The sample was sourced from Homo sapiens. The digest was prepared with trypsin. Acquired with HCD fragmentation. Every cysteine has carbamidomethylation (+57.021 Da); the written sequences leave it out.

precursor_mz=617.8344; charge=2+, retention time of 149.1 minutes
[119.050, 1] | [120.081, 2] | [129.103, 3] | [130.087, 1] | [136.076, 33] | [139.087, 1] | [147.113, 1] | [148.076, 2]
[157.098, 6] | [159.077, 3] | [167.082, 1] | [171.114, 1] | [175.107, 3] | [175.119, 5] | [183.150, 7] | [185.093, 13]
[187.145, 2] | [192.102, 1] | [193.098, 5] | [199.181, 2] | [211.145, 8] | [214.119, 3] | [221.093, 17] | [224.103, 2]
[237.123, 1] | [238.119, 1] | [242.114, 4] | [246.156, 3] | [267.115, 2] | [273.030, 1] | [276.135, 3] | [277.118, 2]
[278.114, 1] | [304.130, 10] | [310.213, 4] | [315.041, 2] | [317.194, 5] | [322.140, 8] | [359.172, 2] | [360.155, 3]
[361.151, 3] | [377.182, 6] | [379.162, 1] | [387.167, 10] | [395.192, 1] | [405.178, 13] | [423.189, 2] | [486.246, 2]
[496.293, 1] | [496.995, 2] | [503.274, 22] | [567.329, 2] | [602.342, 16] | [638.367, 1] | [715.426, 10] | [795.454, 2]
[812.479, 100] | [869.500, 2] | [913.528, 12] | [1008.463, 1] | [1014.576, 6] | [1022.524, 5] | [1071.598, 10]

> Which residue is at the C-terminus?
Residue: arginine (R).

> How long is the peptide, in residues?
The peptide is 11 residues long.

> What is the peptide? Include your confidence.
YGTTPLVWAAR - 0.99

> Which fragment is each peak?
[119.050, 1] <n/a> | [120.081, 2] <n/a> | [129.103, 3] <n/a> | [130.087, 1] <n/a> | [136.076, 33] <imm(Y)> | [139.087, 1] <n/a> | [147.113, 1] <n/a> | [148.076, 2] <n/a>
[157.098, 6] <n/a> | [159.077, 3] <int GT> | [167.082, 1] <n/a> | [171.114, 1] <n/a> | [175.107, 3] <n/a> | [175.119, 5] <y1> | [183.150, 7] <int PL-CO> | [185.093, 13] <n/a>
[187.145, 2] <n/a> | [192.102, 1] <n/a> | [193.098, 5] <a2> | [199.181, 2] <n/a> | [211.145, 8] <int PL> | [214.119, 3] <n/a> | [221.093, 17] <b2> | [224.103, 2] <n/a>
[237.123, 1] <n/a> | [238.119, 1] <n/a> | [242.114, 4] <n/a> | [246.156, 3] <y2> | [267.115, 2] <n/a> | [273.030, 1] <n/a> | [276.135, 3] <n/a> | [277.118, 2] <n/a>
[278.114, 1] <n/a> | [304.130, 10] <b3-H2O> | [310.213, 4] <int PLV> | [315.041, 2] <n/a> | [317.194, 5] <y3> | [322.140, 8] <b3> | [359.172, 2] <n/a> | [360.155, 3] <n/a>
[361.151, 3] <n/a> | [377.182, 6] <n/a> | [379.162, 1] <n/a> | [387.167, 10] <n/a> | [395.192, 1] <a4> | [405.178, 13] <b4-H2O> | [423.189, 2] <b4> | [486.246, 2] <y4-NH3>
[496.293, 1] <int PLVW> | [496.995, 2] <n/a> | [503.274, 22] <y4> | [567.329, 2] <int PLVWA> | [602.342, 16] <y5> | [638.367, 1] <int PLVWAA> | [715.426, 10] <y6> | [795.454, 2] <y7-NH3>
[812.479, 100] <y7> | [869.500, 2] <n/a> | [913.528, 12] <y8> | [1008.463, 1] <n/a> | [1014.576, 6] <y9> | [1022.524, 5] <n/a> | [1071.598, 10] <y10>

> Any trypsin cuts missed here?
It has none.

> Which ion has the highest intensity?
The peak at m/z 812.479 comes from y7, that is, the last 7 residues (PLVWAAR), charge 1+.

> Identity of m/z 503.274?
m/z 503.274 represents y4, namely the last 4 residues (WAAR), charge 1+.

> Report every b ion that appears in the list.
b2, b3 and b4.